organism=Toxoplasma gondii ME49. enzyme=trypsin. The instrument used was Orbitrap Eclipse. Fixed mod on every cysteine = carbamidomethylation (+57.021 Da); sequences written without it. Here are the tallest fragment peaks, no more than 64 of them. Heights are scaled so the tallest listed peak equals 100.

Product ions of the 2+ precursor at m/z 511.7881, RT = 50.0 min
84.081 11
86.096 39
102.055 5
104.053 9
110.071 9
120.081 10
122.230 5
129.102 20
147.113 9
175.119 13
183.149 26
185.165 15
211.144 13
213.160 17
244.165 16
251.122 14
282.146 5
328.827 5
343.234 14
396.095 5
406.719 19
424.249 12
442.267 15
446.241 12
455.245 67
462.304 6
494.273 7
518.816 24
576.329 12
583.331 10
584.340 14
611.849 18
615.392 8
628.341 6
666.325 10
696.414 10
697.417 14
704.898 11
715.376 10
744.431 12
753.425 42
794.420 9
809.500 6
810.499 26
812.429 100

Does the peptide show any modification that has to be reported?
No.

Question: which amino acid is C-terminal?
K, that is, lysine.

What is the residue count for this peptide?
9 amino acid residues.

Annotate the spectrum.
y1 = 147.113, y2 = 244.165, y4 = 442.267, y5 = 628.341, y6 = 715.376, y7 = 812.429, y7^2 = 406.719, y8^2 = 455.245, b2 = 211.144, y1-H2O = 129.102, y7-H2O = 794.420, y8-H2O^2 = 446.241, a2 = 183.149, int. PPS = 282.146, int. PPSWPT = 666.325, immonium K-NH3 = 84.081, immonium L/I = 86.096

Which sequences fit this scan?
LPPSWPTPK 99%

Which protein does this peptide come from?
Rhoptry protein ROP14 (ROP14, A0A125YXB1), residues 232 to 240.

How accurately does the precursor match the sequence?
Calculated m/z: 511.7871; error: +1.9 ppm.

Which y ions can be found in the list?
y1, y2, y4, y5, y6, y7 and y8.